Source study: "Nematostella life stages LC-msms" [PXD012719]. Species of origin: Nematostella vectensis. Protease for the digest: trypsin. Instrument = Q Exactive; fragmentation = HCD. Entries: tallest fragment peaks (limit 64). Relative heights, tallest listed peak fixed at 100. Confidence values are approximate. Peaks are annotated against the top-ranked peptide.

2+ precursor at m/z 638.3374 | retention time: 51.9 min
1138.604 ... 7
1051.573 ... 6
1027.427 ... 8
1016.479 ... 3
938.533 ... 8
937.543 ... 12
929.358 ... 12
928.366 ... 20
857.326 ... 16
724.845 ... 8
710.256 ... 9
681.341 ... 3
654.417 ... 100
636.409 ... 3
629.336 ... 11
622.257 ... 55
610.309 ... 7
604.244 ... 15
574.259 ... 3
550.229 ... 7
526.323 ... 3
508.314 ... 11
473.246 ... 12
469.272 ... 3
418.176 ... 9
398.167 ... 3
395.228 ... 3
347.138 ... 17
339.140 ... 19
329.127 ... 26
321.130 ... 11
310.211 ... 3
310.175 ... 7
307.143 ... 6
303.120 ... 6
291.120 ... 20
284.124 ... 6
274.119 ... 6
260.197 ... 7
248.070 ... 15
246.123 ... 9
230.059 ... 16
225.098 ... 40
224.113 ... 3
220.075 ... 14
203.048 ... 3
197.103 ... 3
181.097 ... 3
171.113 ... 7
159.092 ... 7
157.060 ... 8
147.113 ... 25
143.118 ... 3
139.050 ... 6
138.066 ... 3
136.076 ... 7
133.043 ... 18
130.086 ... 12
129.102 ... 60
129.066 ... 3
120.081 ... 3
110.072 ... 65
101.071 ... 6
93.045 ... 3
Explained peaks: [(147.113, "y(1)"), (260.197, "y(2)"), (654.417, "y(6)"), (937.543, "y(9)"), (469.272, "y(9) 2+"), (1051.573, "y(10)"), (1138.604, "y(11)"), (225.098, "b(2)"), (339.140, "b(3)"), (622.257, "b(6)"), (1016.479, "b(10)"), (129.102, "y(1)-H2O"), (130.086, "y(1)-NH3"), (636.409, "y(6)-H2O"), (321.130, "b(3)-H2O"), (604.244, "b(6)-H2O"), (303.120, "b(6)-NH3 2+"), (197.103, "a(2)"), (629.336, "prec-H2O 2+"), (284.124, "PAD internal"), (395.228, "PPSL internal"), (398.167, "NPAD internal"), (508.314, "PPSLI internal"), (110.072, "immonium H")]
Hits:
1. HSNPADPPSLIK (0.99)
Chemical formula: C56H90N16O18; Calculated mass: 1274.6619 Da; Precursor error: -1.3 ppm; Share of listed intensity explained: 59%; Protein match: Lysosomal Pro-X carboxypeptidase (NEMVEDRAFT_v1g120931, A7SJW1); Taxon: Nematostella vectensis; Measured neutral mass: 1274.660 Da; Residues whose order the peaks leave open: P4-D6, P7-L10